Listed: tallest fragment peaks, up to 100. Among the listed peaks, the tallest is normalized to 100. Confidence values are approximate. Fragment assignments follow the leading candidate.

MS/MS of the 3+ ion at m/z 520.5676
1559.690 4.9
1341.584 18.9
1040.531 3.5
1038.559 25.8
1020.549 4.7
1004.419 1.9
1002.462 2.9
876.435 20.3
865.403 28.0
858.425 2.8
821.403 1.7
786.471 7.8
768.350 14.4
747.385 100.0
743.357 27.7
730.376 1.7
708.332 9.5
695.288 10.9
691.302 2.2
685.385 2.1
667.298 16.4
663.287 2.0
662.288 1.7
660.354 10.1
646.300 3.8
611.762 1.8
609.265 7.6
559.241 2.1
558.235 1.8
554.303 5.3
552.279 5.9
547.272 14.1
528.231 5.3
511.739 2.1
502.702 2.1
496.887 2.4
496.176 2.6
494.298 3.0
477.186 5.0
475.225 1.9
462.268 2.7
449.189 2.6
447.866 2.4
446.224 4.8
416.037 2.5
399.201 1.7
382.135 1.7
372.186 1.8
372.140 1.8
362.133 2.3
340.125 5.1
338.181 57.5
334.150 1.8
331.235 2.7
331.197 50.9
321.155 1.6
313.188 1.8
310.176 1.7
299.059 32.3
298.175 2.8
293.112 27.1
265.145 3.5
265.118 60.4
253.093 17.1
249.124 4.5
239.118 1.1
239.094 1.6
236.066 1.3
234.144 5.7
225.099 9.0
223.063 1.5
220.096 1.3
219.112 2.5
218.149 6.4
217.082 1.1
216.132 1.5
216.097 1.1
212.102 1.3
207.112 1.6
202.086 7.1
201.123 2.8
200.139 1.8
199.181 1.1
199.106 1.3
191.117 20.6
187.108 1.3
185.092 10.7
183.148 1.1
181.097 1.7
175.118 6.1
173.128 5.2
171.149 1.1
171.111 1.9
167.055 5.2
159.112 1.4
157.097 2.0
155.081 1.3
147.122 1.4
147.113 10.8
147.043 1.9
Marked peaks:
175.118  y1
338.181  y2
552.279  y4
667.298  y5
334.150  y5++
768.350  y6
865.403  y7
1002.462  y8
559.241  y9++
1341.584  y11
447.866  y11+++
496.887  y12+++
219.112  b2
558.235  b5
695.288  b6
611.762  b11++
321.155  y2-NH3
662.288  y11-H2O++
191.117  a2
1559.690  p
340.125  internal SHD
477.186  internal SHDH
528.231  internal PTDVD
Putative peptide: AFSHDHPTDVDYR
Match probability: 0.99
Alternatives: nothing close
Modifications: none
Molecular formula: C68H94N20O23
Mass error: +0.6 ppm
Share of listed intensity explained: 27%
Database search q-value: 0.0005
Measured neutral mass: 1558.681 Da

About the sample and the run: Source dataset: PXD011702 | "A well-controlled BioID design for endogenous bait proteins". The sample is from Homo sapiens. Conditions of this sample: strain: HCT116; material: cells; treatment: doxorubicin and biotin; dose: doxorubicin 1 µM; biotin 50 µM; time: 24 h; medium: McCoy's 5A with dialyzed FBS; extract: streptavidin enrichment of biotinylated proteins. Proteolysis: trypsin. What were the spectra measured on? Q Exactive. Fragment m/z values are singly charged equivalents where a charge could be assigned, and as recorded otherwise.